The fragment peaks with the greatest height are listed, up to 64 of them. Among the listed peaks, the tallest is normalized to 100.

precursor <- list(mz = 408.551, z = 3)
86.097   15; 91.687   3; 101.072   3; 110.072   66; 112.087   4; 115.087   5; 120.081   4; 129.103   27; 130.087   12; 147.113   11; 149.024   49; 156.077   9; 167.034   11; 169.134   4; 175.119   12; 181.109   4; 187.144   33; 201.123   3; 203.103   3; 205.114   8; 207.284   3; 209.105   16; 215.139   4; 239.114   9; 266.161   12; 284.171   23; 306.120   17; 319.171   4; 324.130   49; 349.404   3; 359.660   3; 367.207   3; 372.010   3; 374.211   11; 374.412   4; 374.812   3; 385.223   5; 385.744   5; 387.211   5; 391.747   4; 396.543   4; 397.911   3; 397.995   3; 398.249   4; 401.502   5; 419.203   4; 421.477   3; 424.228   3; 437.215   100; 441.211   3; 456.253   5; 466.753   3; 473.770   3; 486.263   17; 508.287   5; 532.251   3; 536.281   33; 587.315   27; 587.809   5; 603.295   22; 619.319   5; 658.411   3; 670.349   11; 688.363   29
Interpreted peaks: y1 +K 147.113; y2 +H 284.171; y3 +T 385.223; y4 +T 486.263; y5 +T 587.315; y6 +T 688.363; b2 +HA 209.105; b3 +D 324.130; b4 +I 437.215; b5 +V 536.281; b6^2 +T 319.171; y1-H2O 129.103; y1-NH3 130.087; y2-H2O 266.161; y3-H2O 367.207; y6-H2O 670.349; b3-H2O 306.120; b4-H2O 419.203; b6-H2O 619.319; a2 181.109; a5 508.287; VT internal 201.123; TT internal 203.103; TH internal 239.114; TTTH internal 441.211; imm(L/I) 86.097; imm(H) 110.072
Peptide matches:
1. HADIVTTTTHK (99%)
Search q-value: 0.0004
From protein: Serine hydroxymethyltransferase, mitochondrial (SHMT2, P34897)
Observed mass: 1222.631 Da

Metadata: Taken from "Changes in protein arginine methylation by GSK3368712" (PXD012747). Species: Homo sapiens. The sample was digested using trypsin. Precursors were fragmented using HCD.